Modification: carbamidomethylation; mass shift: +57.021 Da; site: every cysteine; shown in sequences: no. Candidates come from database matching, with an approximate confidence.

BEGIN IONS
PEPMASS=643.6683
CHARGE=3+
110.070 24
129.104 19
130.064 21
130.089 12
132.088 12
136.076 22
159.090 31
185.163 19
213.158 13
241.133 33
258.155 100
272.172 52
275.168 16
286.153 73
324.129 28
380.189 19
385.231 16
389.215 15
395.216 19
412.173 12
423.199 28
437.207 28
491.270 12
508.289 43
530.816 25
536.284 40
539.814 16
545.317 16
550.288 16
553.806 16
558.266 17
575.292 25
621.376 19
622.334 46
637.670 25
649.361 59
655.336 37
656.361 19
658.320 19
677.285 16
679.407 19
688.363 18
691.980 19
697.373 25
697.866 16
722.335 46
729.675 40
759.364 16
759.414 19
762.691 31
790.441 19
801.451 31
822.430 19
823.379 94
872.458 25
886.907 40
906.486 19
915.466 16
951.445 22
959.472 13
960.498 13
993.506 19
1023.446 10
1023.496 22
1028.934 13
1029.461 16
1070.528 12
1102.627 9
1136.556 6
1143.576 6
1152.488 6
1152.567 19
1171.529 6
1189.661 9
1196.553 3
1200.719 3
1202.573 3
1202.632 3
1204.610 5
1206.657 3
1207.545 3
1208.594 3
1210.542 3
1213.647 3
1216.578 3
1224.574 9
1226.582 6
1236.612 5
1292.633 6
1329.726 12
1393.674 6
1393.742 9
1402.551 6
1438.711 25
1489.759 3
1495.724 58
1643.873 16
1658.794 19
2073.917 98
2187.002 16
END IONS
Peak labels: 110.070 -> Imm-H | 129.104 -> a2 | 159.090 -> Imm-W | 275.168 -> y2 | 324.129 -> GEH internal | 389.215 -> y3 | 423.199 -> b4 | 508.289 -> a5 | 536.284 -> b5 | 553.806 -> b10²⁺ | 558.266 -> y4-NH3 | 575.292 -> y4 | 621.376 -> a6 | 622.334 -> precursor-CH4SO³⁺ | 637.670 -> precursor-H2O³⁺ | 649.361 -> b6 | 688.363 -> y11-H2O²⁺ | 697.373 -> y11²⁺ | 722.335 -> y5 | 822.430 -> y13²⁺ | 823.379 -> y6 | 915.466 -> y15²⁺ | 1023.496 -> y8 | 1189.661 -> b11-H2O | 1329.726 -> y11-CH4SO | 1393.742 -> y11 | 1489.759 -> y12-NH3 | 1643.873 -> y13
Proposed peptides:
#1 VGEHILKESLTM(ox)WNQK (prob. 0.99)
Molecular formula: C85H137N23O26S
Explained intensity: 35%
Backbone bonds with an ion: 11 of 15
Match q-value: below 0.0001
From protein: A-kinase anchoring protein 4 (AKAP4, A0A286ZWH7)
Species: Sus scrofa
Precursor neutral mass: 1927.983 Da
Residues whose order the peaks leave open: G2-E3, K7-E8, S9-L10, Q15-K16

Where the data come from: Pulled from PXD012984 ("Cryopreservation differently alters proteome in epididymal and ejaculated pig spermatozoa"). The origin of the sample is Sus scrofa domesticus. Sample details: material: spermatozoa. Digestion enzyme: trypsin. Measured on TripleTOF 5600.